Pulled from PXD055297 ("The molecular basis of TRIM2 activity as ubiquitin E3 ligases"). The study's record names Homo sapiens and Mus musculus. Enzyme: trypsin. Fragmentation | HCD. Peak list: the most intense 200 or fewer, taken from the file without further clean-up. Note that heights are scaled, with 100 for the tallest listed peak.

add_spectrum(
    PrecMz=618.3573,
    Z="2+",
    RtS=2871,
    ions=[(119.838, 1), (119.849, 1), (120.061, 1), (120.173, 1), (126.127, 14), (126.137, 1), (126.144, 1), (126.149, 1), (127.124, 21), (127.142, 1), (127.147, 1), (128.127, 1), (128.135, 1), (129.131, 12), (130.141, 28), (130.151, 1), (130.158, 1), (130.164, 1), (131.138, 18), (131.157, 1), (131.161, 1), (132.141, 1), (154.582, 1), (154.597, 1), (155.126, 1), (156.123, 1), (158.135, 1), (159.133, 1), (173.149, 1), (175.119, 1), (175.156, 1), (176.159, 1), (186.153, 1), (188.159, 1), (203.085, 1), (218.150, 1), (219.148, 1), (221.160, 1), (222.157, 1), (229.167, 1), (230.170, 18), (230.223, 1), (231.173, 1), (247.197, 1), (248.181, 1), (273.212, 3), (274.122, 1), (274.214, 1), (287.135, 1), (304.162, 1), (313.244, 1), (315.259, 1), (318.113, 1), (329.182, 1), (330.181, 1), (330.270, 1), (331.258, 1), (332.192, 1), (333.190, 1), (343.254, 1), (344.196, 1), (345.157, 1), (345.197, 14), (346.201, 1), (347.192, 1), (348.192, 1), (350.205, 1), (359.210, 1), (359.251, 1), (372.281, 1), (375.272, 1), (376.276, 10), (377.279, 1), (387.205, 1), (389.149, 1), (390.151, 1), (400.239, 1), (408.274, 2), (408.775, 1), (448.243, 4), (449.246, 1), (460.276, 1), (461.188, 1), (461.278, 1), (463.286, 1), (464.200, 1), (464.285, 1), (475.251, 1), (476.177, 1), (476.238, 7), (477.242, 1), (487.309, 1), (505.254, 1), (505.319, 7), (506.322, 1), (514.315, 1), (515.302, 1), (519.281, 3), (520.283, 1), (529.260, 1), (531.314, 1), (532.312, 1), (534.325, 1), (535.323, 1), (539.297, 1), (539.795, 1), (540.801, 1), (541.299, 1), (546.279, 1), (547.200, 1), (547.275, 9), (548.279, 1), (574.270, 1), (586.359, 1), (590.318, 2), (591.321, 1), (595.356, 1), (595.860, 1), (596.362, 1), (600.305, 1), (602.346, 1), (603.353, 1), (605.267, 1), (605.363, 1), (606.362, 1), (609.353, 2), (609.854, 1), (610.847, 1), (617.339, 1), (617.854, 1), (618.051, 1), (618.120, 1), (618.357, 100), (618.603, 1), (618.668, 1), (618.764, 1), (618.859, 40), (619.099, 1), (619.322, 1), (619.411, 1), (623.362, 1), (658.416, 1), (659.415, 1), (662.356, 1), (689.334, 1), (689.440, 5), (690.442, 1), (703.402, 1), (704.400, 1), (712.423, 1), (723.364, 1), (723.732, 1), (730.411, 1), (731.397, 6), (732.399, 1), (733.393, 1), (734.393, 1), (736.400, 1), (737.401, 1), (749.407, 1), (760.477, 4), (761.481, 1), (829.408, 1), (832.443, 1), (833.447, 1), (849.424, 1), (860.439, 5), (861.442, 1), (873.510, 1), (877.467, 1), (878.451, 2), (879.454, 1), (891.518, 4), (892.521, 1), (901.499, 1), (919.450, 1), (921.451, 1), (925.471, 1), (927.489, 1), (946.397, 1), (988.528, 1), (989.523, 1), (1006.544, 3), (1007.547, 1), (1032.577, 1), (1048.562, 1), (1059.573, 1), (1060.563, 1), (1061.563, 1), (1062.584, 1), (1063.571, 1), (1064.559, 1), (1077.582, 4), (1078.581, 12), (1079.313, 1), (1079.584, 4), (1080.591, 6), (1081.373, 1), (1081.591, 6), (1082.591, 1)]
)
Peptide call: [+229.1629]-DMAALEK[+229.1629] (0.90)
Mods: a TMT 6/10/11-plex tag on the N-terminus and a TMT 6/10/11-plex tag on K7
Elemental formula: C48[13C]8H96N10[15N]2O16S
Calculated mass: 1234.6997 Da
Mass error: +0.3 ppm
Intensity explained: 72%
Observed mass: 1234.700 Da
Order taken from the database: A4-L5
What each peak is: y1 (376.276), y2 (505.319), y4 (689.440), y5 (760.477), y6 (891.518), b1 (345.197), b2 (476.238), b3 (547.275), b5 (731.397), b6 (860.439), y1-NH3 (359.251), y2-H2O (487.309), y6-H2O (873.510), b3-H2O (529.260), b4-H2O (600.305), a2 (448.243), a3 (519.281), a5 (703.402), a6 (832.443), precursor-H2O^2 (609.353), precursor^2 (618.357), internal-MA (203.085), internal-MAA (274.122), internal-MAAL (387.205), intact tag (230.170), reporter ion (126.127), reporter ion (127.124), reporter ion (128.127), reporter ion (128.135), reporter ion (129.131), reporter ion (130.141), reporter ion (131.138), reporter ion+i (132.141), intact tag+i (231.173), b1+i (346.201), y1+i (377.279), a2+i (449.246), b2+i (477.242), y2+i (506.322), a3+i (520.283), b3+i (548.279), precursor-H2O^2+i (609.854), y4+i (690.442), a5+i (704.400), b5+i (732.399), y5+i (761.481), a6+i (833.447), b6+i (861.442), y6+i (892.521)